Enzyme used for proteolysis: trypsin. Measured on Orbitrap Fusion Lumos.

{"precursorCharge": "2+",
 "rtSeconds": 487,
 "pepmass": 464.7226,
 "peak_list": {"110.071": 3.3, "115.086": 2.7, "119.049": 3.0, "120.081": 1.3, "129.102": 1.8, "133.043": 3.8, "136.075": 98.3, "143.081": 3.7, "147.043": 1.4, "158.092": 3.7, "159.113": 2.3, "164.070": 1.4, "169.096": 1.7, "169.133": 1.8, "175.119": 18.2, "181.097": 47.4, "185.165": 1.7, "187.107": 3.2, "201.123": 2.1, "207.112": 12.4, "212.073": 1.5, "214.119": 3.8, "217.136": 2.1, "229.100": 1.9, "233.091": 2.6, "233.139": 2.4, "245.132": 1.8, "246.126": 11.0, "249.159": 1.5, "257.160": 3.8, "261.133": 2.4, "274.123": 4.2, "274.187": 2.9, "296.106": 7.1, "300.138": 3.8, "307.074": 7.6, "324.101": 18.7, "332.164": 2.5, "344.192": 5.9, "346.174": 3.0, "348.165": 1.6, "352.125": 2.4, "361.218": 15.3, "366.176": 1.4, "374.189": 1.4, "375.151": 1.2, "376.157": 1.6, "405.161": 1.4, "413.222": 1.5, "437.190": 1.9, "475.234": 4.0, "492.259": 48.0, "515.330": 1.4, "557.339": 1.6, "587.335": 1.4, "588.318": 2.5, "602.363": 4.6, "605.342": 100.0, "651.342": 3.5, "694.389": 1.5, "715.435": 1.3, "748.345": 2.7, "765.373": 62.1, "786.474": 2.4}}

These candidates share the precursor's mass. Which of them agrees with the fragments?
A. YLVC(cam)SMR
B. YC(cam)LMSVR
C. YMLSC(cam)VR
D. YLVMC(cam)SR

Candidate B.

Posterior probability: 0.99
Annotated peaks: 605.342 -> y5; 136.075 -> imm Y; 765.373 -> y6; 492.259 -> y4; 324.101 -> b2; 175.119 -> y1; 361.218 -> y3; 246.126 -> int C(cam)L-CO; 296.106 -> a2; 344.192 -> y3-NH3; 274.123 -> int C(cam)L; 475.234 -> y4-NH3; 133.043 -> imm C(cam); 257.160 -> y2-NH3; 158.092 -> y1-NH3; 187.107 -> int SV; 274.187 -> y2; 748.345 -> y6-NH3; 588.318 -> y5-NH3; 332.164 -> int LMS; 159.113 -> int SV-CO; 217.136 -> int LM-CO; 245.132 -> int LM; 169.096 -> int SV-H2O; 374.189 -> y6-H2O^2; 587.335 -> y5-H2O; 405.161 -> int C(cam)LM